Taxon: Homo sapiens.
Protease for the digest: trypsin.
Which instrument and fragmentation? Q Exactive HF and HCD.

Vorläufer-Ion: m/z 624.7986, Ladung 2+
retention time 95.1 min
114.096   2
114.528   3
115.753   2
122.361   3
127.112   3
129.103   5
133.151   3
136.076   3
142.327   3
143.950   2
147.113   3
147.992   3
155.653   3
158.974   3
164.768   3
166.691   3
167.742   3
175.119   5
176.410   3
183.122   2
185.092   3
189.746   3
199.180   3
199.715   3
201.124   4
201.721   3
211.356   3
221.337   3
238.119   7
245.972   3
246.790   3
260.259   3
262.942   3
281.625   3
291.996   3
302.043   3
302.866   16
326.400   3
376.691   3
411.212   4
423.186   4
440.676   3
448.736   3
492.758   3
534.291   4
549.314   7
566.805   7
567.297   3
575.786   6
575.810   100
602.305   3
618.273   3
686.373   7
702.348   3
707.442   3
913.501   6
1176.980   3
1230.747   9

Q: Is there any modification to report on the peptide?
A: Yes, the peptide bears phosphorylation on T1.

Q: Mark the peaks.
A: 175.119 y1 +R, 549.314 y5, 686.373 y6 +H, 913.501 y8 +NL, 534.291 y10²⁺ +GP, 448.736 y8-NH3²⁺, 238.119 b3-H3PO4, 602.305 b6-H3PO4, 575.810 precursor-H3PO4²⁺

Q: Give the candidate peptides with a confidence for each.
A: {"T[Phospho]GPNLHGLFGR": "almost certain"}

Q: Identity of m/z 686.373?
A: The ion y6 accounts for m/z 686.373: the last 6 residues (HGLFGR), charge 1+.